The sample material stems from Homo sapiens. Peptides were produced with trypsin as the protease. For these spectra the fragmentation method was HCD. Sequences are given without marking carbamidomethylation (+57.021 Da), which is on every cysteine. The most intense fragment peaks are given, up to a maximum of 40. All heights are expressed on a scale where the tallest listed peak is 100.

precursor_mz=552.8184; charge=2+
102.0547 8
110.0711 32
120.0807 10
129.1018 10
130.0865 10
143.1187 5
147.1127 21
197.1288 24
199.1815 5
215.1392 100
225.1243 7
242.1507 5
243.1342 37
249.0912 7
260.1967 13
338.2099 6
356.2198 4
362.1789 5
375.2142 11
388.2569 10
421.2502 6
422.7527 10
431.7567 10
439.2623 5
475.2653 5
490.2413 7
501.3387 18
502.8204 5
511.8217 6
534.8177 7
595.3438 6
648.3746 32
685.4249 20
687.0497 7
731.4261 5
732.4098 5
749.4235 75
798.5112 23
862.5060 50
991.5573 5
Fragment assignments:
- 215.1392: a(2)
- 749.4235: y(6)
- 862.5060: y(7)
- 243.1342: b(2)
- 648.3746: y(5)
- 798.5112: y(7)-CH4SO
- 147.1127: y(1)
- 685.4249: y(6)-CH4SO
- 501.3387: y(4)
- 260.1967: y(2)
- 375.2142: y(6)²⁺
- 388.2569: y(3)
- 431.7567: y(7)²⁺
- 422.7527: y(7)-H2O²⁺
- 129.1018: y(1)-H2O
- 130.0865: y(1)-NH3
- 102.0547: a(1)
- 225.1243: b(2)-H2O
- 249.0912: int(TM(+15.99))
- 338.2099: b(3)-H2O
- 242.1507: int(LQ)
- 356.2198: b(3)
Top candidate: ELLTM(+15.99)LQLK
Confidence in the match: very high, 99%
Chemical formula: C49H89N11O15S
Precursor mass error: -3.4 ppm
Explained intensity: 76%
Observed mass: 1103.622 Da
Residues whose order the peaks leave open: E1-L2